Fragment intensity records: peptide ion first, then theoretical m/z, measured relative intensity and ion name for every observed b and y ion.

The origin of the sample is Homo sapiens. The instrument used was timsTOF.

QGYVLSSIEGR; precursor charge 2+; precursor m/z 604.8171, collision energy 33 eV
232.1404 14 y2
349.1506 31 b3
361.1830 7 y3
448.2191 22 b4
474.2671 6 y4
561.2991 52 y5
561.3031 40 b5
648.3311 73 y6
648.3351 52 b6
761.4152 100 y7
860.4836 42 y8
1023.5469 10 y9
1080.5684 6 y10

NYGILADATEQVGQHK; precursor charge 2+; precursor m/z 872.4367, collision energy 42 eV
278.1135 100 b2
284.1717 28 y2
335.1350 88 b3
412.2303 34 y3
448.2191 53 b4
469.2518 43 y4
561.3031 63 b5
568.3202 30 y5
632.3402 20 b6
696.3787 9 y6
747.3672 16 b7
818.4043 14 b8
825.4213 10 y7
919.4520 32 b9
926.4690 14 y8
997.5062 51 y9
1112.5331 53 y10
1183.5702 82 y11
1275.6216 12 b12
1296.6543 35 y12
1332.6431 9 b13
1409.7383 20 y13
1460.7017 13 b14
1466.7598 15 y14
1597.7605 12 b15

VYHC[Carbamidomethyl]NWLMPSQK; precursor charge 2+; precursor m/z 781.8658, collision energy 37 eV
362.2034 65 y3
400.1979 61 b3
459.2562 100 y4
560.2286 45 b4
590.2966 94 y5
674.2715 52 b5
703.3807 74 y6
860.3508 58 b6
889.4600 34 y7
973.4349 53 b7
1003.5030 43 y8
1104.4753 43 b8
1163.5336 53 y9
1300.5925 40 y10

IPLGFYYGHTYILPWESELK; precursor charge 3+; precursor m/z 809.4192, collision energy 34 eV
211.1441 51 b2
381.2496 45 b4
476.2715 54 y4
501.2687 37 y8^2
524.7662 36 b9^2
528.3181 41 b5
575.2900 100 b10^2
656.8217 57 b11^2
691.3813 28 b6
713.3637 49 b12^2
758.3958 63 y12^2
769.9058 84 b13^2
791.3934 46 y6
868.4381 41 y14^2
888.4462 10 y7
949.9698 45 y15^2
1001.5302 35 y8
1023.5040 25 y16^2
1048.5250 63 b9
1052.0148 44 y17^2
1108.5568 38 y18^2
1114.6143 20 y9
1157.0831 33 y19^2
1277.6776 25 y10
1425.7201 24 b12

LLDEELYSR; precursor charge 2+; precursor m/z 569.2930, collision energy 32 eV
227.1754 11 b2
262.1510 11 y2
342.2024 4 b3
425.2143 31 y3
471.2449 8 b4
538.2984 31 y4
600.2875 11 b5
667.3409 12 y5
713.3716 10 b6
796.3835 17 y6
876.4349 10 b7
911.4105 100 y7
1024.4945 20 y8

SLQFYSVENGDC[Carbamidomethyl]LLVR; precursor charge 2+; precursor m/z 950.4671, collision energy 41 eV
274.1874 17 y2
329.1819 21 b3
387.2714 20 y3
476.2504 100 b4
500.3555 23 y4
639.3137 18 b5
660.3862 18 y5
726.3457 14 b6
825.4141 20 b7
832.4346 8 y7
946.4775 10 y8
954.4567 28 b8
1075.5200 11 y9
1174.5885 35 y10
1261.6205 27 y11
1424.6838 12 y12
1571.7522 10 y13

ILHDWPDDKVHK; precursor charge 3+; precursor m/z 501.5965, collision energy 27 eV
284.1717 60 y2
364.2343 63 b3
381.7003 56 b6^2
383.2401 36 y3
419.7245 69 y7^2
479.2613 31 b4
511.3351 37 y4
512.7642 44 y8^2
570.2776 91 y9^2
626.3621 45 y5
638.8071 100 y10^2
665.3406 40 b5
695.3491 57 y11^2
741.3890 35 y6
838.4418 41 y7
877.4203 65 b7
1024.5210 23 y8
1219.6106 31 b10

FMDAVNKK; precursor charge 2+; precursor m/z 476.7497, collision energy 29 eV
275.2078 32 y2
389.2507 59 y3
394.1431 21 b3
465.1802 28 b4
488.3191 32 y4
559.3562 64 y5
674.3832 100 y6
805.4236 24 y7
806.3865 14 b7

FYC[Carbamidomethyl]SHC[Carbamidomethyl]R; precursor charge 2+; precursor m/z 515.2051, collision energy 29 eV
311.1390 26 b2
335.1496 23 y2
471.1697 23 b3
472.2085 20 y3
559.2405 44 y4
719.2712 100 y5
882.3345 66 y6

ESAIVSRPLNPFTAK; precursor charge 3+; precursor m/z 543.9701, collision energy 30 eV
218.1499 44 y2
319.1976 25 y3
466.2660 14 y4
563.3188 24 y5
565.8195 29 y10^2
587.3035 14 b6
615.3537 100 y11^2
671.8957 26 y12^2
677.3617 37 y6
706.8802 32 b13^2
707.4142 33 y13^2
750.9303 28 y14^2
887.4985 20 y8

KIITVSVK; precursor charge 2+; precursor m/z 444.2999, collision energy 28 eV
242.1863 21 b2
246.1812 33 y2
333.2133 15 y3
355.2704 30 b3
432.2816 30 y4
533.3293 71 y5
555.3865 29 b5
642.4185 15 b6
646.4134 100 y6
741.4869 9 b7
759.4975 72 y7

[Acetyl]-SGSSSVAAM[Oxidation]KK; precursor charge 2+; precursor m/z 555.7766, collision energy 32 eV
274.1034 30 b3
361.1354 36 b4
422.2432 54 y3
493.2803 70 y4
564.3174 100 y5
618.2729 27 b7
663.3858 37 y6
689.3101 41 b8
750.4178 39 y7
837.4499 47 y8
924.4819 25 y9
981.5034 32 y10

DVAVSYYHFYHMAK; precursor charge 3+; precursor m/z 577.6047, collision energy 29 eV
215.1026 24 b2
218.1499 13 y2
286.1397 15 b3
349.1904 12 y3
467.2236 26 y7^2
486.2493 15 y4
548.7553 18 y8^2
630.2869 13 y9^2
649.3126 10 y5
673.8030 50 y10^2
723.3372 35 y11^2
758.8557 100 y12^2
796.3810 10 y6
933.4399 13 y7
935.4258 10 b8
1096.5033 20 y8
1259.5667 6 y9
1346.5986 9 y10